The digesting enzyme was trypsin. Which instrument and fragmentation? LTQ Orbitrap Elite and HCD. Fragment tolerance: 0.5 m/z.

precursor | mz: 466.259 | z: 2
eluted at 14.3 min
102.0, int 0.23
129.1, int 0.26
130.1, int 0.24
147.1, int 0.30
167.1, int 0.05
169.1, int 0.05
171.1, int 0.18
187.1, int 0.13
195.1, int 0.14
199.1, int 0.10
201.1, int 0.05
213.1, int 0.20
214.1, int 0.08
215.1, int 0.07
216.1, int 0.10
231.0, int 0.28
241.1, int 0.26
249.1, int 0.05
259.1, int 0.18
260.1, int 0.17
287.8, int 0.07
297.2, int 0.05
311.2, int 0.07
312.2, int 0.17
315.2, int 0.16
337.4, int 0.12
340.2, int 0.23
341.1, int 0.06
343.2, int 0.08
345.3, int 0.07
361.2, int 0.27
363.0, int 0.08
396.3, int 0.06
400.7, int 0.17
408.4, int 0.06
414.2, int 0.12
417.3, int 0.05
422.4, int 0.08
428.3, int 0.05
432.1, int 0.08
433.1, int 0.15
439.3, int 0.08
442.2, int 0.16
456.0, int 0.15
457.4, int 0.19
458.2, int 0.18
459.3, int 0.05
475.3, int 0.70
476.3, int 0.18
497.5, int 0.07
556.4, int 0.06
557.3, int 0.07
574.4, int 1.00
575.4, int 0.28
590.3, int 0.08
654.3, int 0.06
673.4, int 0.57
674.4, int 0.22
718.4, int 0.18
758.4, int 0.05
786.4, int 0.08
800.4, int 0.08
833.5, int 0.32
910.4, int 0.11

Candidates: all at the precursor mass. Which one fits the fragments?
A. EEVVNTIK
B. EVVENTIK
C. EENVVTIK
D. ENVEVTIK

A - EEVVNTIK.

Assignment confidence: very strong
Fragment ions: 574.4 = y5, 475.3 = y4, 673.4 = y6, 147.1 = y1, 575.4 = y5 iso1, 231.0 = a2, 361.2 = y3, 129.1 = y1-H2O, 241.1 = b2-H2O, 340.2 = b3-H2O, 102.0 = a1, 674.4 = y6 iso1, 457.4 = parent-H2O^2, 259.1 = b2, 476.3 = y4 iso1, 337.4 = y6^2, 343.2 = y3-H2O, 439.3 = b4-H2O, 557.3 = y5-NH3, 287.8 = y5^2, 556.4 = y5-H2O, 654.3 = b6-H2O